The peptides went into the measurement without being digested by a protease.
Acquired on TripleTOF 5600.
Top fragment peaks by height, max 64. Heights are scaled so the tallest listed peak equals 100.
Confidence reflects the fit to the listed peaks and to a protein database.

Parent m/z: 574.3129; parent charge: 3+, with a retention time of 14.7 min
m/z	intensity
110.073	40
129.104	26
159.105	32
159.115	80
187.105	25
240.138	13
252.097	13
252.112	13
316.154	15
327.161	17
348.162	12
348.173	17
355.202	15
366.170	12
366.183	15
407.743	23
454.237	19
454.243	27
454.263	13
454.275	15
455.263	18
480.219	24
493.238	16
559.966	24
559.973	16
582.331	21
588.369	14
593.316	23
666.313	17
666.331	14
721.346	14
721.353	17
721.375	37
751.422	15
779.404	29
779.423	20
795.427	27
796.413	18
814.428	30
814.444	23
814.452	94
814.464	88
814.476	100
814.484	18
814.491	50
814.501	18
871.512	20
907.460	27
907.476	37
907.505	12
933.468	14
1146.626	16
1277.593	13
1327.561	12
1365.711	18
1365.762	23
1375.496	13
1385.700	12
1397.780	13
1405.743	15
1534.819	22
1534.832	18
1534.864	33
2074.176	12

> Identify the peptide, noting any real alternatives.
SVEVHNLQPEKVQTL (prob. 99%)

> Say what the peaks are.
814.46 y7 | 159.12 a2 | 110.07 imm. H | 779.40 b7 | 795.43 b14++ | 907.46 b8 | 187.11 b2 | 480.22 internal-EVHN | 407.74 y7++ | 1534.82 y13 | 454.24 b8++ | 666.31 b6 | 316.15 b3 | 588.37 y5 | 454.26 internal-PEKV

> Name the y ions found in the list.
y5, y7 and y13.

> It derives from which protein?
ADP-ribosyl cyclase/cyclic ADP-ribose hydrolase 1 (CD38, P28907), residues 224 to 238.